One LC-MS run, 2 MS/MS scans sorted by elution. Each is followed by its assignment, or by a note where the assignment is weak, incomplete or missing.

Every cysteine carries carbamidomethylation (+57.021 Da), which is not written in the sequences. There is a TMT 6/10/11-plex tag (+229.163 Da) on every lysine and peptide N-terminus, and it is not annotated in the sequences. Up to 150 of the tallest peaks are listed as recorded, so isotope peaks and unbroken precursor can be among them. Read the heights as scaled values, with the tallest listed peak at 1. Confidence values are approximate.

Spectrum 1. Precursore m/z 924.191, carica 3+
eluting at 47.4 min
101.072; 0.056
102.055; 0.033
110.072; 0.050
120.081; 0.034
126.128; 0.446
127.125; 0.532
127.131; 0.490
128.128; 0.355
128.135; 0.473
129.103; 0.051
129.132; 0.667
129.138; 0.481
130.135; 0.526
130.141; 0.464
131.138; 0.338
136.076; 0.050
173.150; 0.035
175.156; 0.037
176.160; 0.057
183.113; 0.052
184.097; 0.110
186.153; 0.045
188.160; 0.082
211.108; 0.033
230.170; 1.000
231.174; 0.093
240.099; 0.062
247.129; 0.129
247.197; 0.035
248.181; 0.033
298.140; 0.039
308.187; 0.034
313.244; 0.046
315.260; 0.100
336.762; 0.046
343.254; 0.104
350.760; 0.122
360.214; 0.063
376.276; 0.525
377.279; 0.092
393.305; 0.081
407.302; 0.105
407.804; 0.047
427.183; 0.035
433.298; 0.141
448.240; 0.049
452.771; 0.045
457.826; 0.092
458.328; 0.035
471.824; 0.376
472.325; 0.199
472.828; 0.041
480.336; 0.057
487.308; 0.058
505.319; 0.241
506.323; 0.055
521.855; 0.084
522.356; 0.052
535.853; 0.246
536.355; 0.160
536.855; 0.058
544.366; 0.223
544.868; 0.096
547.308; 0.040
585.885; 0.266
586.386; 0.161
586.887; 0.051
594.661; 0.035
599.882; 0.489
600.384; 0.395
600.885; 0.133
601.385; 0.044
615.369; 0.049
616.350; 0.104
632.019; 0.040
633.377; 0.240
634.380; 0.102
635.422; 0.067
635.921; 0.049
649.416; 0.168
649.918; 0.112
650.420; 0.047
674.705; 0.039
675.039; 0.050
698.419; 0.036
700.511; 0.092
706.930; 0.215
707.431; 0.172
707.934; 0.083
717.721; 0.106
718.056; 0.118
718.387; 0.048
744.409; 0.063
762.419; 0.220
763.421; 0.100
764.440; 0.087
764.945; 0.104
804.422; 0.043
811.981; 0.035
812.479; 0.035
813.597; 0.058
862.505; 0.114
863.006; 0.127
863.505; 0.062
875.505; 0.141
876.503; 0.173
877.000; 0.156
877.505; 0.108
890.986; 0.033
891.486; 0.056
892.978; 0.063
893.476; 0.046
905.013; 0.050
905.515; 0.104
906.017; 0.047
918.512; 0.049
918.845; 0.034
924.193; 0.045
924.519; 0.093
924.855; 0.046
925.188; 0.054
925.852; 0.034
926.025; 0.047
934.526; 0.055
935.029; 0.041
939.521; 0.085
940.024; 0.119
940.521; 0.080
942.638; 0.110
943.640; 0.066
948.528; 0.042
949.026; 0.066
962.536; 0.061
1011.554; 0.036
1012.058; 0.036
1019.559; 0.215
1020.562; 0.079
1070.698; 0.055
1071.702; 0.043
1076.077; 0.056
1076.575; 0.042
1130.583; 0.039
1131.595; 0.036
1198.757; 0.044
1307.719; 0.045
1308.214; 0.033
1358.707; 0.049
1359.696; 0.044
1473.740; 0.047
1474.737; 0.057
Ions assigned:
101.072: imm Q
102.055: imm E
126.128: reporter ion
127.125: reporter ion
127.131: reporter ion
128.128: reporter ion
128.135: reporter ion
129.132: reporter ion
129.138: reporter ion
130.135: reporter ion
130.141: reporter ion
131.138: reporter ion
183.113: D[Dehydrated]L-CO internal
211.108: D[Dehydrated]L internal
230.170: tag ion
231.174: tag ion isotope
308.187: y3-H2O 2+
315.260: a1
343.254: b1
350.760: b2 2+
376.276: y1
377.279: y1 isotope
407.302: b3 2+
407.804: b3 2+ isotope
471.824: b4 2+
472.325: b4 2+ isotope
472.828: b4 2+ 2nd isotope
487.308: y2-H2O
505.319: y2
506.323: y2 isotope
535.853: b5 2+
536.355: b5 2+ isotope
536.855: b5 2+ 2nd isotope
599.882: b6 2+
600.384: b6 2+ isotope
600.885: b6 2+ 2nd isotope
601.385: b6 2+ 3rd isotope
615.369: y3-H2O
616.350: y3-NH3
633.377: y3
634.380: y3 isotope
649.416: b7 2+
649.918: b7 2+ isotope
650.420: b7 2+ 2nd isotope
698.419: b8-NH3 2+
700.511: b2
706.930: b8 2+
707.431: b8 2+ isotope
707.934: b8 2+ 2nd isotope
744.409: y4-H2O
762.419: y4
763.421: y4 isotope
811.981: b10 2+
812.479: b10 2+ isotope
813.597: b3
875.505: y5
876.503: b11 2+
877.000: b11 2+ isotope
877.505: b11 2+ 2nd isotope
905.013: b12 2+
905.515: b12 2+ isotope
906.017: b12 2+ 2nd isotope
918.512: p-NH3 3+
918.845: p-NH3 3+ isotope
924.193: p 3+
939.521: b13-H2O 2+
940.024: b13-H2O 2+ isotope
940.521: b13-H2O 2+ 2nd isotope
942.638: b4
943.640: b4 isotope
948.528: b13 2+
949.026: b13 2+ isotope
962.536: y6
1019.559: y7
1020.562: y7 isotope
1070.698: b5
1071.702: b5 isotope
1130.583: y8-H2O
1131.595: y8-H2O isotope
1198.757: b6
1358.707: y10
1473.740: y11
1474.737: y11 isotope
Best candidate: IKLEQQVDD[Dehydrated]LEGSLEQEK
Estimated confidence: medium
Could also be: IKLEQQVDDLE[Dehydrated]GSLEQEK [very low]

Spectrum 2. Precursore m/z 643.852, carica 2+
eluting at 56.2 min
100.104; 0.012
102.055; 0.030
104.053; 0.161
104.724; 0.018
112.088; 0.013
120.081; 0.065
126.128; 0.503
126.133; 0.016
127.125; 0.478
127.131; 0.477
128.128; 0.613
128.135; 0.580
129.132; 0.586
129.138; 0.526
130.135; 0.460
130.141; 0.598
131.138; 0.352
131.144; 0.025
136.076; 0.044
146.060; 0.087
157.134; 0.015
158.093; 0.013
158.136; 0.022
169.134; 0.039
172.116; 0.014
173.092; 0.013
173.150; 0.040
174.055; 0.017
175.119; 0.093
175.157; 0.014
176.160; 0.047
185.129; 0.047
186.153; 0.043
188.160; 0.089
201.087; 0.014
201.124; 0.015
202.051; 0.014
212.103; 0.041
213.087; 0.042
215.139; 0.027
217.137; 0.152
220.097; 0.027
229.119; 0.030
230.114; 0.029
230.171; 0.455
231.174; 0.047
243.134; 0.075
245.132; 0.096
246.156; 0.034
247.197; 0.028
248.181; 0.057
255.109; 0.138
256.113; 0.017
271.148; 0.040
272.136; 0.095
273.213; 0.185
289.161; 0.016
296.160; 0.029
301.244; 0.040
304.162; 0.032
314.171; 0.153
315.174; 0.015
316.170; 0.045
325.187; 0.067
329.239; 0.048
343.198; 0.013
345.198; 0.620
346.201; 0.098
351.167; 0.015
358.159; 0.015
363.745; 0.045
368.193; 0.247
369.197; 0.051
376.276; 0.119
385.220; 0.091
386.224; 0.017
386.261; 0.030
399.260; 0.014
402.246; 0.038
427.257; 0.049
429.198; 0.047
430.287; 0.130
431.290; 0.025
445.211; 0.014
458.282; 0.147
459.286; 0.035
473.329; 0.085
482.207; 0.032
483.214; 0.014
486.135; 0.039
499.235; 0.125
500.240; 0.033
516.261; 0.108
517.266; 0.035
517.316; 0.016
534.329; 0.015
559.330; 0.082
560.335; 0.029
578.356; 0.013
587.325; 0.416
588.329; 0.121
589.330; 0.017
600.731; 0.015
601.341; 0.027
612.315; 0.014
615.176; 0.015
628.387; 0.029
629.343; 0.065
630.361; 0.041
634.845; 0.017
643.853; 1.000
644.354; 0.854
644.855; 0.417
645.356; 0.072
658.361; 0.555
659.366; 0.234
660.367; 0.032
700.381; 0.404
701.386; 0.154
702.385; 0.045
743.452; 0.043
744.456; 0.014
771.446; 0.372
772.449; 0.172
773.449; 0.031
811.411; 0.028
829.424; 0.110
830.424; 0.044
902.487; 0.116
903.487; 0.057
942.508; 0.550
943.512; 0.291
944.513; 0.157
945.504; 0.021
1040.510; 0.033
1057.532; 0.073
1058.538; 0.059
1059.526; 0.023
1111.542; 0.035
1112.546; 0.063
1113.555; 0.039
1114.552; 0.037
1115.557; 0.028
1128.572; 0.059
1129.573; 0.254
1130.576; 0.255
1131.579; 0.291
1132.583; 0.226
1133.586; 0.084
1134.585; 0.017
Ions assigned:
102.055: imm E
104.053: imm M
112.088: imm R-NH3
126.128: reporter ion
126.133: reporter ion
127.125: reporter ion
127.131: reporter ion
128.128: reporter ion
128.135: reporter ion
129.132: reporter ion
129.138: reporter ion
130.135: reporter ion
130.141: reporter ion
131.138: reporter ion
131.144: reporter ion
157.134: AL-CO internal
158.093: y1-NH3
173.092: EA-CO internal
175.119: y1
185.129: AL internal
201.087: EA internal
215.139: LE-CO internal
217.137: LM-CO internal
230.171: tag ion
231.174: tag ion isotope
243.134: LE internal
245.132: LM internal
255.109: y2-NH3
256.113: y2-NH3 isotope
272.136: y2
296.160: LEA-H2O internal
314.171: LEA internal
315.174: LEA internal isotope
316.170: ALM internal
345.198: b1
346.201: b1 isotope
368.193: y3-NH3
369.197: y3-NH3 isotope
385.220: y3
386.224: y3 isotope
427.257: LEAL internal
430.287: a2
431.290: a2 isotope
445.211: EALM internal
458.282: b2
459.286: b2 isotope
499.235: y4-NH3
500.240: y4-NH3 isotope
516.261: y4
517.266: y4 isotope
559.330: a3
560.335: a3 isotope
587.325: b3
588.329: b3 isotope
589.330: b3 2nd isotope
612.315: y5-NH3
629.343: y5
634.845: p-H2O 2+
643.853: p 2+
644.354: p 2+ isotope
644.855: p 2+ 2nd isotope
645.356: p 2+ 3rd isotope
658.361: b4
659.366: b4 isotope
660.367: b4 2nd isotope
700.381: y6
701.386: y6 isotope
702.385: y6 2nd isotope
743.452: a5
744.456: a5 isotope
771.446: b5
772.449: b5 isotope
773.449: b5 2nd isotope
811.411: y7-H2O
829.424: y7
830.424: y7 isotope
902.487: b6
903.487: b6 isotope
942.508: y8
943.512: y8 isotope
944.513: y8 2nd isotope
Best candidate: DLEALMLD[Dehydrated]R
Estimated confidence: fairly high
Mods: dehydration on D8
Calculated monoisotopic mass: 1285.6903 Da
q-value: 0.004
Order not shown by the fragments: none

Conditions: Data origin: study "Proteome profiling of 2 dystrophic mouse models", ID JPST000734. The origin of the sample is Mus musculus. The sample: strain: C57BL/6 background; material: tibialis anterior muscle; health: mixed: healthy and Duchenne muscular dystrophy models; multiplexed genotypes: wild type, mdx, mdx52 (3 mice each); fraction: IEF fraction 29. The digest was prepared with trypsin. Acquisition: HCD on Q Exactive.